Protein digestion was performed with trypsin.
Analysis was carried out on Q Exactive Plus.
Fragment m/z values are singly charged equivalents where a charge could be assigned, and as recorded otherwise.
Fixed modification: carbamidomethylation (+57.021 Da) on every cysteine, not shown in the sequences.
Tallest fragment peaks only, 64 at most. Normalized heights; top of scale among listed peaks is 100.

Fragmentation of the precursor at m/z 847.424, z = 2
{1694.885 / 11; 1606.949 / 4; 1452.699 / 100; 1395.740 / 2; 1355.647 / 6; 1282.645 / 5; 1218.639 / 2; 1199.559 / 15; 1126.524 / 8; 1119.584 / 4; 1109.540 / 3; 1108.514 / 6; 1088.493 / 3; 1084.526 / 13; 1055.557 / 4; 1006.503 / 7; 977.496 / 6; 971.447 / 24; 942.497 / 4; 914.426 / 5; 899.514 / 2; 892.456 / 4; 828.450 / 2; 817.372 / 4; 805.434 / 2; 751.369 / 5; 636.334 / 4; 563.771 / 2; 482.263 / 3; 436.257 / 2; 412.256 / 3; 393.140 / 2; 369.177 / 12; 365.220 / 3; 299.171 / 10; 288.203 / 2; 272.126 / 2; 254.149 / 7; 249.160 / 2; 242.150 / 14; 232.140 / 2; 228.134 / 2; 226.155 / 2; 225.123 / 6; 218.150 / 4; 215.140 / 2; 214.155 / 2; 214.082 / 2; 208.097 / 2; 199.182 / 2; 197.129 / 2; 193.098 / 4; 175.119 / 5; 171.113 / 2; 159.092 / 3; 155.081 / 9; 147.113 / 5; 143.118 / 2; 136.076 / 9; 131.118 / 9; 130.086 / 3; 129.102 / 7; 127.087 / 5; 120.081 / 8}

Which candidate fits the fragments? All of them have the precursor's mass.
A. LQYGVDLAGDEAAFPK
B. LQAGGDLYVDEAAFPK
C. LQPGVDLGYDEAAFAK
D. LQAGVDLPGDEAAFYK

Final answer: C, LQPGVDLGYDEAAFAK. The matched b and y ions number 3 for A, 3 for B, 13 for C and 3 for D.

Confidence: confident
Peak identities: [(120.081, "imm F"), (127.087, "int. PG-CO"), (129.102, "y1-H2O"), (130.086, "y1-NH3"), (136.076, "imm Y"), (143.118, "int. LG-CO"), (147.113, "y1"), (155.081, "int. PG"), (171.113, "int. LG"), (214.155, "a2"), (218.150, "y2"), (225.123, "b2-NH3"), (242.150, "b2"), (254.149, "int. PGV"), (272.126, "int. GVD"), (365.220, "y3"), (369.177, "int. PGVD"), (436.257, "y4"), (482.263, "int. PGVDL"), (636.334, "y6"), (751.369, "y7"), (914.426, "y8"), (971.447, "y9"), (1084.526, "y10"), (1199.559, "y11"), (1355.647, "y13"), (1452.699, "y14")]